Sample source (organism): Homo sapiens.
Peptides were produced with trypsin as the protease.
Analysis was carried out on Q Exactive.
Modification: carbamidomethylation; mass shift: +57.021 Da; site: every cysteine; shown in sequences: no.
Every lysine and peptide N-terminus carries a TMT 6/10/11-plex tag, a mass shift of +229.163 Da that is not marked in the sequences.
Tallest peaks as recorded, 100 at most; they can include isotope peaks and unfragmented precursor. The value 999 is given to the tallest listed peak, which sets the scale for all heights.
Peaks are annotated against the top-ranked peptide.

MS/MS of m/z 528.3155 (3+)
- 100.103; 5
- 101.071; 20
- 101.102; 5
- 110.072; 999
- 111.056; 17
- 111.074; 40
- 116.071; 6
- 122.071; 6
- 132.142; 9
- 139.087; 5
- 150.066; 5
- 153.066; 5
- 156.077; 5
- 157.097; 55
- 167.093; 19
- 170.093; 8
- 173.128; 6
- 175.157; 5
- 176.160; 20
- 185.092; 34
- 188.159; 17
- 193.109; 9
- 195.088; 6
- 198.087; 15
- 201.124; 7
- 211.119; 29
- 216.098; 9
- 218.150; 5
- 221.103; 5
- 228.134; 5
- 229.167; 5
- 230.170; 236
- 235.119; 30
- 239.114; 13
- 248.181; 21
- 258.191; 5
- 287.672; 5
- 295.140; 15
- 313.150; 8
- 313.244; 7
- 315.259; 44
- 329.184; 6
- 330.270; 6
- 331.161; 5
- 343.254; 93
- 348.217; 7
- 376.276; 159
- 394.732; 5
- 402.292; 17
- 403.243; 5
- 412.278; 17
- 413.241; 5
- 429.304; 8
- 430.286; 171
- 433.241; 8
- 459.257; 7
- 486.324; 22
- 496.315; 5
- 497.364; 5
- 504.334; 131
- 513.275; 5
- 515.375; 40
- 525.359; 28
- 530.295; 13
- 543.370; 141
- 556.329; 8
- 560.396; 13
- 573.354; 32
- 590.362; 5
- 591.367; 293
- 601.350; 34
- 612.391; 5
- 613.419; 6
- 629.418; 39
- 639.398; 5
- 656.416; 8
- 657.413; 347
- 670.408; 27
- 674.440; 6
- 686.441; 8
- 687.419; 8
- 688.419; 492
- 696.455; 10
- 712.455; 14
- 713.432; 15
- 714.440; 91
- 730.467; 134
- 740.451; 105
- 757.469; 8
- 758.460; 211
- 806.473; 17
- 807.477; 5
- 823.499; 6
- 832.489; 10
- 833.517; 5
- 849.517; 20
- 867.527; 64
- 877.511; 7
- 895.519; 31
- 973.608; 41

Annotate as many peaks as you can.
y1 +K = 376.276, y2 +Q = 504.334, y3 +S = 591.367, y4 +P = 688.419, y5 2+ +H = 413.241, b1 +L = 343.254, b2 +S = 430.286, b3 +I = 543.370, b4 +N = 657.413, b5 +T = 758.460, b6 +H = 895.519, y2-H2O = 486.324, y3-H2O = 573.354, y3-NH3 2+ = 287.672, y4-H2O = 670.408, b2-H2O = 412.278, b3-H2O = 525.359, b4-H2O = 639.398, b5-H2O = 740.451, b6-H2O = 877.511, a1 = 315.259, a2 = 402.292, a3 = 515.375, a4 = 629.418, a5 = 730.467, a6 = 867.527, PS-CO internal = 157.097, SI-CO internal = 173.128, PS internal = 185.092, NT-H2O internal = 198.087, SI internal = 201.124, TH-CO internal = 211.119, NT internal = 216.098, TH-H2O internal = 221.103, IN internal = 228.134, HP internal = 235.119, TH internal = 239.114, PSQ-H2O internal = 295.140, PSQ internal = 313.150, INT internal = 329.184, imm Q = 101.071, imm H = 110.072, intact tag = 230.170, imm H isotope = 111.074

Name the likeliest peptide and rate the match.
* LSINTHPSQK 99%

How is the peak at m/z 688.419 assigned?
What appears at m/z 688.419 is y4, namely the last 4 residues (PSQK), charge 1+.

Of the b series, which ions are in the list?
b1, b2, b3, b4, b5 and b6.